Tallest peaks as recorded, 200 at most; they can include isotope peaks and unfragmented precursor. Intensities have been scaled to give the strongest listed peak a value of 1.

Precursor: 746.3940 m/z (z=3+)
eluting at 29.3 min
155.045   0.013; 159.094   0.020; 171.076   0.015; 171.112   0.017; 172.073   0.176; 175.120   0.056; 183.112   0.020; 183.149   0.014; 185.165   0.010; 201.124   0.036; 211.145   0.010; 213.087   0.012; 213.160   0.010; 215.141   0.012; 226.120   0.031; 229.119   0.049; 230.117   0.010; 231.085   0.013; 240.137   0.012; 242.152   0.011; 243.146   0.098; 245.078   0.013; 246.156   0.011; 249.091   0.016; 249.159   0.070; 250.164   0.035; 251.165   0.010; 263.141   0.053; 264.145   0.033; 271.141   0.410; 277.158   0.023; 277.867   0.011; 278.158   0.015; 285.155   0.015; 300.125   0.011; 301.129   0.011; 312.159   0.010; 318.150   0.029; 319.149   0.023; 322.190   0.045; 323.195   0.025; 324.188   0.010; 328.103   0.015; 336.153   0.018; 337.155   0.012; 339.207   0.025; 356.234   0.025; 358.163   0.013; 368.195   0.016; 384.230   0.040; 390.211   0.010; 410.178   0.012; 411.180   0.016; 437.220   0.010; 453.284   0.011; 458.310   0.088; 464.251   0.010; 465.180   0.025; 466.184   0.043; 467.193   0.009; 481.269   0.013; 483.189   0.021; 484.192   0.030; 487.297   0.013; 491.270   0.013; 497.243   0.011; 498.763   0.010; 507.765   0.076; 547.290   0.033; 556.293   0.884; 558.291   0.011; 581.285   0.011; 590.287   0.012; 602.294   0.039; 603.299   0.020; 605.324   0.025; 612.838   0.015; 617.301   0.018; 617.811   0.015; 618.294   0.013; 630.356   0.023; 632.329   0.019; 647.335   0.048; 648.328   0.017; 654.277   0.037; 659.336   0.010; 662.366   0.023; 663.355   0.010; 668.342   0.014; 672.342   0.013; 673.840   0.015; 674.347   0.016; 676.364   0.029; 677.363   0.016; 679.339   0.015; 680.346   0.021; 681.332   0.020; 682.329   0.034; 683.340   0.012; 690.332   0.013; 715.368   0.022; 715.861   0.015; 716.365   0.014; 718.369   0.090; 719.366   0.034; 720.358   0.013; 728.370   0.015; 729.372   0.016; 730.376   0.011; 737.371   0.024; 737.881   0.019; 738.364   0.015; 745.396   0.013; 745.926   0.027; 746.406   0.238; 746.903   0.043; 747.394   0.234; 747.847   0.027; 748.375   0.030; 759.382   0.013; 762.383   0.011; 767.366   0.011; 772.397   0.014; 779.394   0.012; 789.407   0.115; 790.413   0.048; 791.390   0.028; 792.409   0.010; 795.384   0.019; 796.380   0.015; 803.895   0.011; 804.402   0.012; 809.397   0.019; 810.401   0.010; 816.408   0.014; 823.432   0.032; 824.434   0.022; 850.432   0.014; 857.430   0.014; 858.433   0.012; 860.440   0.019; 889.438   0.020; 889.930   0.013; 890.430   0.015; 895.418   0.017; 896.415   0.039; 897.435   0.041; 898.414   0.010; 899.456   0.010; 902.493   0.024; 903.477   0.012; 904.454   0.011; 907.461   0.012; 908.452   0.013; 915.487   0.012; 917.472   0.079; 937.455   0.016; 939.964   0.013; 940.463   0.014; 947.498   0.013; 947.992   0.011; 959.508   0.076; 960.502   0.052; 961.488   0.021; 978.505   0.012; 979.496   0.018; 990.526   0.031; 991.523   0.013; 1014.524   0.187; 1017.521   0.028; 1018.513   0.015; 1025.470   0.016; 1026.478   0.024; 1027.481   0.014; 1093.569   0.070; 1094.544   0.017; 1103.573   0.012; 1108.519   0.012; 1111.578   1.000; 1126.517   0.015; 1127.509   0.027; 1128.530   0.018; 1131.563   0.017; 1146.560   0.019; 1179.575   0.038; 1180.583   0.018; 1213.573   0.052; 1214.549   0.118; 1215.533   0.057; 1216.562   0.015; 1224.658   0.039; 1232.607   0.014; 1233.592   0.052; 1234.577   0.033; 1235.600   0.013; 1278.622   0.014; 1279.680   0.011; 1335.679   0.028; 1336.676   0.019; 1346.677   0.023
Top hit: AGESVLVH[Carbamidomethyl]GASGGVGLAAC[Carbamidomethyl]QIAR (speculative); [Carbamidomethyl]-AGESVLVHGASGGVGLAAC[Carbamidomethyl]QIAR (speculative)
The site of the modification is ambiguous.
Measured neutral mass: 2236.160 Da
Identified fragments for the leading candidate: 175.120 = y1, 230.117 = a3, 246.156 = y2, 487.297 = y4, 581.285 = b13-H2O^2+, 590.287 = b13^2+, 647.335 = y5, 659.336 = b15-H2O^2+, 668.342 = b15^2+, 715.861 = b16-H2O^2+, 716.365 = b16-H2O^2+ M+1, 718.369 = y6, 719.366 = y6 M+1, 789.407 = y7, 790.413 = y7 M+1, 791.390 = y16^2+, 850.432 = b8, 889.438 = b9-H2O, 902.493 = y8, 907.461 = b9, 939.964 = b20^2+, 940.463 = b20^2+ M+1, 959.508 = y9, 978.505 = b10, 990.526 = y20^2+, 1179.575 = b13, 1180.583 = b13 M+1, 1335.679 = b15, 1336.676 = b15 M+1

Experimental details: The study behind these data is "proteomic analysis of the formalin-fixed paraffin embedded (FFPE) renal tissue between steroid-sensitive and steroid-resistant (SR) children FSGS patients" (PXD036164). Species: Homo sapiens. Conditions of this sample: material: kidney biopsy, formalin-fixed paraffin-embedded; clinical group: focal segmental glomerulosclerosis (children). The digest was prepared with trypsin. Precursors were fragmented using HCD; instrument: Q Exactive HF.